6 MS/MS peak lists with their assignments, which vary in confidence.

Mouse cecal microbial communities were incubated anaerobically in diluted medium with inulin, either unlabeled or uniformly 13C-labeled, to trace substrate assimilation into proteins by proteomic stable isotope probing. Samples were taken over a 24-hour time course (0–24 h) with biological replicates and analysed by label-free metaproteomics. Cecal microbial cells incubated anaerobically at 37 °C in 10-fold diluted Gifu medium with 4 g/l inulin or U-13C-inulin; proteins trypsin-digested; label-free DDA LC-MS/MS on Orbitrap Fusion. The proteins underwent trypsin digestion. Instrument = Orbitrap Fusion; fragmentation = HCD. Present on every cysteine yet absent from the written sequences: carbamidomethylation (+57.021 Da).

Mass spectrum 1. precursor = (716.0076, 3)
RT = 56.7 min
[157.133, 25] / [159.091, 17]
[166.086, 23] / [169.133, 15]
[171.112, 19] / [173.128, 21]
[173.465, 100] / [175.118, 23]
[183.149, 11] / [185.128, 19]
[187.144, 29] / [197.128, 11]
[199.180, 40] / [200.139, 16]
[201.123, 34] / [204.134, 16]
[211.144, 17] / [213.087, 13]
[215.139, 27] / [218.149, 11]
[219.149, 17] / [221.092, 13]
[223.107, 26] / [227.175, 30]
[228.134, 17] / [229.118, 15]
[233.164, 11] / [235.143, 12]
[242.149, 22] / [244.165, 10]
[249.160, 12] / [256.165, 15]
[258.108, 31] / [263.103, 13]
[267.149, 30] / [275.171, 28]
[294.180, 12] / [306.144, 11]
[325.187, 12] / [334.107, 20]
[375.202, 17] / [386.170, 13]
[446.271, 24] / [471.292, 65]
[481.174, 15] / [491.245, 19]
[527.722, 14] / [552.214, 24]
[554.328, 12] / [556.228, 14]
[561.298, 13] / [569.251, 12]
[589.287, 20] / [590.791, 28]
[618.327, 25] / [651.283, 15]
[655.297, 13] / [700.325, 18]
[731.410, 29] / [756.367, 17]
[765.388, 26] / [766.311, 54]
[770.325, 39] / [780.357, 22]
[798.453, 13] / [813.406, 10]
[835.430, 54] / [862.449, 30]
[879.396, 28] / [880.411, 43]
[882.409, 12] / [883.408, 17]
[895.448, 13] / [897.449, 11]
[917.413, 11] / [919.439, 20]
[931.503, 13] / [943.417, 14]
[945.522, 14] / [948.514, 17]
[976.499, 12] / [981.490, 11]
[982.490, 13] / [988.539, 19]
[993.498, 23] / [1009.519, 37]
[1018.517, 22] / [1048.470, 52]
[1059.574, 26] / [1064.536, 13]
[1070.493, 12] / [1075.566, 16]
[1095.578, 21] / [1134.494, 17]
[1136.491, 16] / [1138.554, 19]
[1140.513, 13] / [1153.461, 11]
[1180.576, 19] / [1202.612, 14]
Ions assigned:
| m/z | ion |
|---|---|
| 218.149 | y2 +AK |
| 275.171 | y3 +G |
| 471.292 | y5 +PV |
| 618.327 | y6 +M[Oxidation] |
| 731.410 | y7 +I |
| 862.449 | y8 +M |
| 1009.519 | y9 +F |
| 1138.554 | y10 +E |
| 552.214 | b5 |
| 651.283 | b6 +V |
| 766.311 | b7 +D |
| 879.396 | b8 +I |
| 1136.491 | b10 +QE |
| 200.139 | y2-H2O |
| 201.123 | y2-NH3 |
| 554.328 | y6-CH4SO |
| 798.453 | y8-CH4SO |
| 945.522 | y9-CH4SO |
Top hit: HADNNVDIQEFMIM[Oxidation]PVGAK selected as M+1
Confidence: almost certain

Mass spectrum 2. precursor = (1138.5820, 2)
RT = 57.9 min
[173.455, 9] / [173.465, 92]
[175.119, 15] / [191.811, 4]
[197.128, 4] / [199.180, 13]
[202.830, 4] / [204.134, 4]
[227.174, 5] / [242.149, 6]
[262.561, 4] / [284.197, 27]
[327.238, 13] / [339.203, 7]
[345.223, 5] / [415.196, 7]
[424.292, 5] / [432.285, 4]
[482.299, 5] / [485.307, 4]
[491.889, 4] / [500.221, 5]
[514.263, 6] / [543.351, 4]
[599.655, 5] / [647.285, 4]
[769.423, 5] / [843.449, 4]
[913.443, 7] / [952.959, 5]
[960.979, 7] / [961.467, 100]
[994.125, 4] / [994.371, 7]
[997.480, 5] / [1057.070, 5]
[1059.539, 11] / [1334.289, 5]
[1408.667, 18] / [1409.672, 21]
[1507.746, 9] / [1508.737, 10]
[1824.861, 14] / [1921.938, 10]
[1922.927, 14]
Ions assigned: none
Top hit: no peptide assigned

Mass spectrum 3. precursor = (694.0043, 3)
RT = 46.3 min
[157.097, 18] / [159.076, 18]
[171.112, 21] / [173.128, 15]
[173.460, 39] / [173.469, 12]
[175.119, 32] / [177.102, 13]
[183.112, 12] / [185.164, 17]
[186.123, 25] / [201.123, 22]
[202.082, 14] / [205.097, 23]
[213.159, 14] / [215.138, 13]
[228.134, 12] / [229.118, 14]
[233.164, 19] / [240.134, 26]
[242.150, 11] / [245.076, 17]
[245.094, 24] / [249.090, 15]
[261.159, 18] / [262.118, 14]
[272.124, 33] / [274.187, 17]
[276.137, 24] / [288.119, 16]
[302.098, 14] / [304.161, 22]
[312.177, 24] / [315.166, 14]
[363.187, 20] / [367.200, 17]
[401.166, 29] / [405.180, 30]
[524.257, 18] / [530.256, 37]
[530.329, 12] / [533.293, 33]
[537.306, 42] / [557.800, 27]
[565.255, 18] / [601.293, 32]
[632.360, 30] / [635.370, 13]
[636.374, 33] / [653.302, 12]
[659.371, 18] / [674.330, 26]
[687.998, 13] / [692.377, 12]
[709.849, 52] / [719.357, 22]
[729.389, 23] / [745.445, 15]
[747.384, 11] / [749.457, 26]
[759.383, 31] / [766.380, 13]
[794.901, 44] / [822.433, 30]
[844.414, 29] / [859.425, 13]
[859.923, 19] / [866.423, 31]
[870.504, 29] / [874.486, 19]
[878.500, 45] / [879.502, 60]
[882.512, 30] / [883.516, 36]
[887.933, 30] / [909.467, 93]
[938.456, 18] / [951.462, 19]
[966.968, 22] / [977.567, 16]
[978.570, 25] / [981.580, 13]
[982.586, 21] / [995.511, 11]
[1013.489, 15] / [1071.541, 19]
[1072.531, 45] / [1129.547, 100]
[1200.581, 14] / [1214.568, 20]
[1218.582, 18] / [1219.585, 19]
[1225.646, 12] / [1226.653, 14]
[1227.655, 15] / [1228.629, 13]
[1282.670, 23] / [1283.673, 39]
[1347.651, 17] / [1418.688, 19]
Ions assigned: none
Top hit: unidentified

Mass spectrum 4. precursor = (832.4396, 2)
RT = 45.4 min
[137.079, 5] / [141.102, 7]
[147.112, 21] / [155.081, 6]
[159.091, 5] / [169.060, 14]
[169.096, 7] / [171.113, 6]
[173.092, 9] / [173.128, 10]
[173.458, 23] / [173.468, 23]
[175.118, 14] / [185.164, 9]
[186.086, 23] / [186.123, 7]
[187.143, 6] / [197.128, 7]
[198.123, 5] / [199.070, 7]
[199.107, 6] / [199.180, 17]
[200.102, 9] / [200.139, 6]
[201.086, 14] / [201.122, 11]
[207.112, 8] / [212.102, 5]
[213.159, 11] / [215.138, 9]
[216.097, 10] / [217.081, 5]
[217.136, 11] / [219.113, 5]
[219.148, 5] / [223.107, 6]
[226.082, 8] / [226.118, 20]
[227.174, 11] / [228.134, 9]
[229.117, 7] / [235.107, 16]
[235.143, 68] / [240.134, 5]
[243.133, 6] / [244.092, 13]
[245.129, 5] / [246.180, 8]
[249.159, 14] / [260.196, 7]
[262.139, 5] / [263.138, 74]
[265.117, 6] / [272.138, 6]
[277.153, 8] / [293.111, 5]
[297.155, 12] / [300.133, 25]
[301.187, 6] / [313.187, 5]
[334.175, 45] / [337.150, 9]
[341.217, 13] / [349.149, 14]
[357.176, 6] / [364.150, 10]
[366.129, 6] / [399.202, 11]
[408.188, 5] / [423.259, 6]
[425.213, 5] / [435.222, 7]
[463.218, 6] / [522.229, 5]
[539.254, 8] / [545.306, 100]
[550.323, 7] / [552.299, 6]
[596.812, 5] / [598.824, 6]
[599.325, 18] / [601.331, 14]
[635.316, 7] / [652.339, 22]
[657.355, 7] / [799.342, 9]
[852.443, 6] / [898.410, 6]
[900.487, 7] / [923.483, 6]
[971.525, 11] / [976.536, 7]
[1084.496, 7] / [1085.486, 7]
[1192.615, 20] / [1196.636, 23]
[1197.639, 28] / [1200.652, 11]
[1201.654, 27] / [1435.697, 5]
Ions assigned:
| m/z | ion |
|---|---|
| 147.112 | y1 +K |
| 262.139 | y2 +D |
| 852.443 | y8 |
| 923.483 | y9 +A |
| 1192.615 | y12 +PTA |
| 596.812 | y12^2+ |
| 1435.697 | y14 +NE |
| 227.174 | b2 +II |
| 341.217 | b3 +N |
| 976.536 | b10-H2O |
| 199.180 | a2 |
Top hit: IINEPTAAALSYGVDK selected as M+2
Confidence: about even

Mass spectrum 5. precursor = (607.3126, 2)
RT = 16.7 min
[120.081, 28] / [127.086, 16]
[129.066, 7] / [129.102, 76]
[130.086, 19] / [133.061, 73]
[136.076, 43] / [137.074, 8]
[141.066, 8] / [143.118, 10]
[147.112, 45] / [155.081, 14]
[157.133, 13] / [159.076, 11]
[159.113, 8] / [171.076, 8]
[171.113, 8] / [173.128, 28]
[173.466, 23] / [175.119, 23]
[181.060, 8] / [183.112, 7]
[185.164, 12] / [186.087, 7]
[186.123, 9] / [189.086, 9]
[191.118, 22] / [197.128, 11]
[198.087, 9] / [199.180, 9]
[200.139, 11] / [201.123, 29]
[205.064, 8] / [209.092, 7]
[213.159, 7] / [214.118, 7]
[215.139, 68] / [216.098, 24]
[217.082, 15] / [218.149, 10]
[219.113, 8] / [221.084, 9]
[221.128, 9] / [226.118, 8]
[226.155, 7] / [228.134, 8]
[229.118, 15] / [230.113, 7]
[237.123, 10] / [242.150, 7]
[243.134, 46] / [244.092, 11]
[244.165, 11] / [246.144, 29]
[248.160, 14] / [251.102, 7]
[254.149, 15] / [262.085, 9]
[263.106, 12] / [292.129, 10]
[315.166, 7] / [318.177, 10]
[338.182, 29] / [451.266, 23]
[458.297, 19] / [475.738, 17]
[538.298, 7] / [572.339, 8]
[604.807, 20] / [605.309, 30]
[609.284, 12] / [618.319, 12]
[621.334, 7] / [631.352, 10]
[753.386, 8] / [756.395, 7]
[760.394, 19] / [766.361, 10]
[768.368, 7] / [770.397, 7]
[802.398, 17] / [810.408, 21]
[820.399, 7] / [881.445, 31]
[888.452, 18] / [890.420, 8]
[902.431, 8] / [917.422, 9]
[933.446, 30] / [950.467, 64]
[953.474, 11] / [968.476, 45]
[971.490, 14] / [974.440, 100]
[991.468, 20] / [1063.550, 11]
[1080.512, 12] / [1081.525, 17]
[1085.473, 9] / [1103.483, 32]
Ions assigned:
| m/z | ion |
|---|---|
| 133.061 | y1 +N |
| 246.144 | y2 +L |
| 201.123 | b2 +IS |
| 338.182 | b3 +H |
| 451.266 | b4 +I |
| 538.298 | b5 +S |
| 753.386 | b8 +TGG |
| 810.408 | b9 +G |
| 881.445 | b10 +A |
| 968.476 | b11 +S |
| 228.134 | y2-H2O |
| 229.118 | y2-NH3 |
| 315.166 | y3-H2O |
| 183.112 | b2-H2O |
| 621.334 | b6-H2O |
| 950.467 | b11-H2O |
| 475.738 | b11-H2O^2+ |
| 1063.550 | b12-H2O |
| 173.128 | a2 |
| 186.087 | internal GGA |
| 198.087 | internal TGG-H2O |
| 216.098 | internal TGG |
Top hit: ISHISTGGGASLN
Confidence: almost certain

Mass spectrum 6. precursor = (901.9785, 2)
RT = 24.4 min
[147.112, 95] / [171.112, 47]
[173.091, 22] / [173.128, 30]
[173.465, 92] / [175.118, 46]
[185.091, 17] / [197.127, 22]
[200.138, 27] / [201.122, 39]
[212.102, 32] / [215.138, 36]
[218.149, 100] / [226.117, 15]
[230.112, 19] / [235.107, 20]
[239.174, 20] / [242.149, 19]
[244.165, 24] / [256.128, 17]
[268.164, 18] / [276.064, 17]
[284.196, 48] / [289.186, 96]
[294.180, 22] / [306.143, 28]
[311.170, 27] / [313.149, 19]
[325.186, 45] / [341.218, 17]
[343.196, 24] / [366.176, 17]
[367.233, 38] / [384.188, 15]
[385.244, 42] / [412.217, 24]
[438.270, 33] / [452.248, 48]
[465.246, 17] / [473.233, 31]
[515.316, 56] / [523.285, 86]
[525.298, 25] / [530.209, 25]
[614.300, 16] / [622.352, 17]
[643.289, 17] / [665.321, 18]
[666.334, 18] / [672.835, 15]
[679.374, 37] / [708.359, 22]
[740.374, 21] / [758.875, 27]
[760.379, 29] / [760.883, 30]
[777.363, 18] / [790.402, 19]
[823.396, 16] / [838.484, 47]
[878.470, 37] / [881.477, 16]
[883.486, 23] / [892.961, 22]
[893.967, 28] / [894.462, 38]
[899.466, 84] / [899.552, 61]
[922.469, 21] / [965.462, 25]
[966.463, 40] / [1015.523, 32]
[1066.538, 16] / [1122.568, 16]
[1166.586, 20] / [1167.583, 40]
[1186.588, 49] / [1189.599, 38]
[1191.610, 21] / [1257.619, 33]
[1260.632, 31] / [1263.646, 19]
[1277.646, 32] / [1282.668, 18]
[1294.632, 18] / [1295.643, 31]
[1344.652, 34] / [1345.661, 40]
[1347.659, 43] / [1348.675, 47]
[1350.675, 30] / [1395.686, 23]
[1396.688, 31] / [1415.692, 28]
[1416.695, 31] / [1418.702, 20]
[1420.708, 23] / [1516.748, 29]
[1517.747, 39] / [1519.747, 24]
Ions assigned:
| m/z | ion |
|---|---|
| 147.112 | y1 +K |
| 218.149 | y2 +A |
| 289.186 | y3 +A |
| 452.248 | y4 +Y |
| 523.285 | y5 +A |
| 622.352 | y6 +V |
| 679.374 | y7 +G |
| 878.470 | y9 +AQ |
| 1015.523 | y10 +H |
| 1186.588 | y12 +GN |
| 1257.619 | y13 +A |
| 1344.652 | y14 +S |
| 672.835 | y14^2+ |
| 1415.692 | y15 +A |
| 708.359 | y15^2+ |
| 1516.748 | y16 +T |
| 758.875 | y16^2+ |
| 171.112 | b2 +GL |
| 284.196 | b3 +I |
| 385.244 | b4 +T |
| 922.469 | b10 |
| 1277.646 | b14 |
| 1348.675 | b15 +A |
| 200.138 | y2-H2O |
| 201.122 | y2-NH3 |
| 790.402 | y8-NH3 |
| 367.233 | b4-H2O |
| 438.270 | b5-H2O |
| 525.298 | b6-H2O |
| 1260.632 | b14-NH3 |
| 666.334 | b15-NH3^2+ |
| 212.102 | internal ASA-H2O |
| 230.112 | internal ASA |
| 306.143 | internal AYA |
| 1345.661 | y14 M+1 |
| 1416.695 | y15 M+1 |
| 1517.747 | y16 M+1 |
Top hit: GLITASAGNHAQGVAYAAK selected as M+3
Confidence: almost certain